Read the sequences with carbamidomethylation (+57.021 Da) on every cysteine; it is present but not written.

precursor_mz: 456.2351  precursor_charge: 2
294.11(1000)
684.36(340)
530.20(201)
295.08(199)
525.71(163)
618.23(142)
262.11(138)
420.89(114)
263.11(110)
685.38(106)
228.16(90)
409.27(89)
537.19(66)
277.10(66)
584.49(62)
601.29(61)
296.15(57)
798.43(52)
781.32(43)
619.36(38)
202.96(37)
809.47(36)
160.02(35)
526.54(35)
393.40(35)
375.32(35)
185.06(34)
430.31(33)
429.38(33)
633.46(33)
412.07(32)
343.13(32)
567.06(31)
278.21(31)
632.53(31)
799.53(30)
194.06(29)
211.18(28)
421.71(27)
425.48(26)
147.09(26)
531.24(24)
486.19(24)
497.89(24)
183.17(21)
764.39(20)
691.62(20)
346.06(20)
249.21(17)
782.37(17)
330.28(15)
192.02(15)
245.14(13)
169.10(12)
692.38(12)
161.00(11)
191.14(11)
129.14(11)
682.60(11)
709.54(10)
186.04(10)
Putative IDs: {"LNFQDFK": "99%"}
Elemental formula: C43H62N10O12 | Monoisotopic mass: 910.4549 Da | Precursor error: +0.9 ppm | Matched intensity: 55% | Backbone bonds with an ion: 6 of 6 | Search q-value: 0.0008 | Observed mass: 910.456 Da | Order taken from the database: none
Assigned peaks: y(1) (147.09) | b(2)-NH3 (211.18) | b(2) (228.16) | y(2)-NH3 (277.10) | y(2) (294.11) | b(3) (375.32) | y(3) (409.27) | b(4)-NH3 (486.19) | y(4) (537.19) | b(5)-NH3 (601.29) | b(5) (618.23) | b(5) M+1 (619.36) | y(5) (684.36) | y(5) M+1 (685.38) | y(6)-NH3 (781.32) | y(6)-NH3 M+1 (782.37) | y(6) (798.43) | y(6) M+1 (799.53)

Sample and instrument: Proteins were cut into peptides with trypsin. Instrument for these spectra: LTQ Orbitrap Velos. Fragment m/z values are accurate only to about 0.5.